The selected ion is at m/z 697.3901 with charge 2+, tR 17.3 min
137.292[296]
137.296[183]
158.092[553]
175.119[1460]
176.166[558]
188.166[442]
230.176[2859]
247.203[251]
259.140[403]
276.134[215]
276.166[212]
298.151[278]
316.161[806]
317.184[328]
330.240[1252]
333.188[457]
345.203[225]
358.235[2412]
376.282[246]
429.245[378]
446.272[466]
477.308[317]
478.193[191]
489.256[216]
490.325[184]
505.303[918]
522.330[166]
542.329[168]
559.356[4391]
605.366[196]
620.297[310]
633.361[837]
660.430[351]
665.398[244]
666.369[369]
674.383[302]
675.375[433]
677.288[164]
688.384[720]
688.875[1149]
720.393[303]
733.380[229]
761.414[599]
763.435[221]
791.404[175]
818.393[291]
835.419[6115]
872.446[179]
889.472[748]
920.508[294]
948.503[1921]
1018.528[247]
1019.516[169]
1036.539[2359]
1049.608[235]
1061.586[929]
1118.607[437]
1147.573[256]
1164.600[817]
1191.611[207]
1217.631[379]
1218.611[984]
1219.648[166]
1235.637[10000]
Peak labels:
175.119  y1
276.166  y2
333.188  y3
446.272  y4
559.356  y5
674.383  y6
761.414  y7
889.472  y8
1036.539  y9
358.235  b1
505.303  b2
633.361  b3
720.393  b4
835.419  b5
948.503  b6
1061.586  b7
1118.607  b8
1219.648  b9
158.092  y1-NH3
259.140  y2-NH3
316.161  y3-NH3
429.245  y4-NH3
542.329  y5-NH3
872.446  y8-NH3
1018.528  y9-H2O
1019.516  y9-NH3
818.393  b5-NH3
330.240  a1
477.308  a2
605.366  a3
920.508  a6
688.384  precursor-H2O²⁺
688.875  precursor-NH3²⁺
276.134  int FQ
478.193  int FQSD
Interpretation: (+229.16)-QFQSDILGTR - 99%
PTMs: a TMT 6/10/11-plex tag on the N-terminus | Chemical formula: C58[13C]4H101N16[15N]O19 | Theoretical neutral mass: 1392.7564 Da | Precursor mass error: +6.6 ppm | Cleavages seen: 9 of 9 | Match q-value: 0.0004 | Organism: Escherichia coli | Termini: one end was not made by the enzyme | Order not fixed by the main ion series: none

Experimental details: The sample was taken from Escherichia coli. Experimental condition: strain: DH5-alpha; material: cell lysate digest; medium: LB broth. Proteolytic enzyme: trypsin. Spectra were recorded on Orbitrap Fusion using HCD fragmentation.